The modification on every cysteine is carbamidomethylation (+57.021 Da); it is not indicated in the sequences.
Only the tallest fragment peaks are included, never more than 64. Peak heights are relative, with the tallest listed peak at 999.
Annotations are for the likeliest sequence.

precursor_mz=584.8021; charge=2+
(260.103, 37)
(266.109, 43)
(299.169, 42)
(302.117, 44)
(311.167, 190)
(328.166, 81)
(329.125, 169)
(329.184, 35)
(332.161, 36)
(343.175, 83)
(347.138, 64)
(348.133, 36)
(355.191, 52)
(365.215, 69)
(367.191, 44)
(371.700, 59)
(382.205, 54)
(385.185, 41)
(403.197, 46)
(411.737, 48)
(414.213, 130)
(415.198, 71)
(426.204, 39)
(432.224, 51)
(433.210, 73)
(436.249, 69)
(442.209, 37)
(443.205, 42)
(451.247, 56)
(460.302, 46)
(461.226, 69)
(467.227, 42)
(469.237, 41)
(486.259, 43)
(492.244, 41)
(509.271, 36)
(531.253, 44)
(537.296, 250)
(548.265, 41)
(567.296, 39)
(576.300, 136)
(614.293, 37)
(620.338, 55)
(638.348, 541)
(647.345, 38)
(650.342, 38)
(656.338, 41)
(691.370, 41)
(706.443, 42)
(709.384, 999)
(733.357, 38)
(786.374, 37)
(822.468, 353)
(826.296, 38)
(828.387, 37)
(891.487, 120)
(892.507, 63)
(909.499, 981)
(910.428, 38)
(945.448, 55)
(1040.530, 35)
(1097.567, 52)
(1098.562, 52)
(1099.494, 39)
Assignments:
365.215  y3 +FAK
436.249  y4 +A
537.296  y5 +T
638.348  y6 +T
709.384  y7 +A
355.191  y7^2
822.468  y8 +L
411.737  y8^2
909.499  y9 +S
1040.530  y10 +M
1097.567  y11 +G
260.103  b3 +AGM
347.138  b4 +S
531.253  b6 +LA
733.357  b8 +TT
620.338  y6-H2O
311.167  y6-NH3^2
691.370  y7-H2O
891.487  y9-H2O
329.125  b4-H2O
442.209  b5-H2O
614.293  b7-H2O
786.374  b9-H2O
576.300  p-NH3^2
332.161  int(MSL)
403.197  int(MSLA)
1098.562  y11 iso1
Sequences that fit:
  AGMSLATTAFAK (confident)
PTMs: none
Calculated mass: 1167.5958 Da
Matched intensity: 71%
Backbone bonds with an ion: 9 of 11
From protein: Minor tail protein (5, Q9B0B6)
Order taken from the database: F10-K12

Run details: The biological source of the sample is Mycobacterium phage Bxb1. Experimental condition: material: purified phage particles; extract: SDS lysate, S-trap tryptic digest. Digestion: trypsin. Run on timsTOF Pro 2.